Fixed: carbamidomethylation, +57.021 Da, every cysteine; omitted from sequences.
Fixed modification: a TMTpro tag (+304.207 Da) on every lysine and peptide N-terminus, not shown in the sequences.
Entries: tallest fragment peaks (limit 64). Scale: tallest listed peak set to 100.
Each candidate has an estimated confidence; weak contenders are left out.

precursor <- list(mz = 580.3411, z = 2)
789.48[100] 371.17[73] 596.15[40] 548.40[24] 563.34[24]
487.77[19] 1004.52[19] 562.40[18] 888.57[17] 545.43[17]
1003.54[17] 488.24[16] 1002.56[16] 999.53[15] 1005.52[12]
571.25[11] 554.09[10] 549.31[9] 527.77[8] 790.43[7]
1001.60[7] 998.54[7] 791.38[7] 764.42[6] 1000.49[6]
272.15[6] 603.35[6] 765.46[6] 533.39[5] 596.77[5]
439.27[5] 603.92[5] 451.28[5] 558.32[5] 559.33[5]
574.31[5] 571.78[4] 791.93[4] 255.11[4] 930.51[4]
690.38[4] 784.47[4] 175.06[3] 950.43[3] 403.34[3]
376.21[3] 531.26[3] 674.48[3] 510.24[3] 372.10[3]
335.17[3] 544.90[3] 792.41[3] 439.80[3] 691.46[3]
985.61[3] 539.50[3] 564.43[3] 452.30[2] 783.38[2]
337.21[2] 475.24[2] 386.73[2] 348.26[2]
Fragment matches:
- 175.06: y(1)
- 272.15: y(2)
- 371.17: y(3)
- 784.47: y(7)
- 376.21: b(1)
- 603.35: b(3)
- 674.48: b(4)
- 789.48: b(5)
- 888.57: b(6)
- 985.61: b(7)
- 255.11: y(2)-NH3
- 348.26: a(1)
- 571.25: precursor-H2O^2+
- 372.10: y(3) 13C
- 790.43: b(5) 13C
Potential peptides:
  ANIADVPR	high
Modifications: only the fixed ones
Molecular formula: C44[13C]7H87N13[15N]2O15
Calculated mass: 1158.6682 Da
Matched intensity: 38%
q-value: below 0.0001
Species: Streptomyces formicae
Precursor neutral mass: 1158.668 Da
Residues whose order the peaks leave open: N2-I3

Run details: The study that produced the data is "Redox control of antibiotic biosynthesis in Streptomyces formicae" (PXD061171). The sample under study is from Streptomyces formicae. Conditions of this sample: material: whole-cell biomass; medium: SFM agar; time: 5 days growth. Cleavage enzyme: trypsin. The mass spectrometer used was Orbitrap Eclipse, with CID as the fragmentation method. Fragments were measured at unit resolution, so match them within 0.5 m/z.